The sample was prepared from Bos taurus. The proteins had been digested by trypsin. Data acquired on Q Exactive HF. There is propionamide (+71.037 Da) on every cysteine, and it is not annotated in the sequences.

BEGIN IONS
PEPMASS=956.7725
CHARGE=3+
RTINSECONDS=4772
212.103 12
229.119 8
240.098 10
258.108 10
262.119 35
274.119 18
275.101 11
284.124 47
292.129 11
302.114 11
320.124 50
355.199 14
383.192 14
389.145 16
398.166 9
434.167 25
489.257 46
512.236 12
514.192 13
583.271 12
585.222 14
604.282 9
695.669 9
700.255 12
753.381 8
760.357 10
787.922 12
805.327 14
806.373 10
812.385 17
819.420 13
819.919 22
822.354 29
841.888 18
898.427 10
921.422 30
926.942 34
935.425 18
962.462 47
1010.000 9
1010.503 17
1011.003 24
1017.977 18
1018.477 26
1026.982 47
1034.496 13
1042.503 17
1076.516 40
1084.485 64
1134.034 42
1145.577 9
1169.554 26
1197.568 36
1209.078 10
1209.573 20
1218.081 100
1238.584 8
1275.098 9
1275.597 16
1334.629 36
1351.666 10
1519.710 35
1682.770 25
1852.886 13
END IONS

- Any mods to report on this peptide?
  Yes. The peptide carries the following: dioxidation on W20.

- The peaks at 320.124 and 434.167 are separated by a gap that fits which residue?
  The spacing comes out at 114.043. That corresponds to asparagine (N), residue mass 114.043.

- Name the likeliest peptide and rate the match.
  DGFNPADVEAGLYGQHLYVW[Dioxidation]DWQR
Confidence in the match: 90%

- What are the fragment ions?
  1218.081 = y20++, 1084.485 = y7+, 320.124 = b3+, 1026.982 = y16++, 284.124 = PAD internal, 962.462 = y15++, 489.257 = y3+, 1134.034 = y18++, 1076.516 = y17++, 1334.629 = y9+, 1197.568 = y8+, 1519.710 = y11+, 262.119 = FN internal, 926.942 = y14++, 921.422 = y6+, 822.354 = y5+, 1169.554 = y19++, 1018.477 = y16-NH3++, 434.167 = b4+, 1682.770 = y12+, 1209.573 = y20-H2O++ isotope, 1017.977 = y16-H2O++, 841.888 = y12++, 1275.597 = y21++ isotope, 805.327 = y5-NH3+, 383.192 = PADV internal, 514.192 = b5-NH3+, 1852.886 = y14+, 512.236 = PADVE internal, 583.271 = PADVEA internal, 700.255 = b7-NH3+, 212.103 = NP internal, 292.129 = a3+, 302.114 = b3-H2O+, 258.108 = EAG internal, 240.098 = EAG-H2O internal, 760.357 = y11++, 898.427 = y13++, 1209.078 = y20-H2O++, 398.166 = NPAD internal, 604.282 = y4+, 1275.098 = y21++, 229.119 = VE internal

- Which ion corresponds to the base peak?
  That's y20++ at m/z 1218.081, in other words the last 20 residues (PADVEAGLYGQHLYVWDWQR), charge 2+.

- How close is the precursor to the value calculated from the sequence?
  m/z (calc) = 956.7719; error = +0.6 ppm.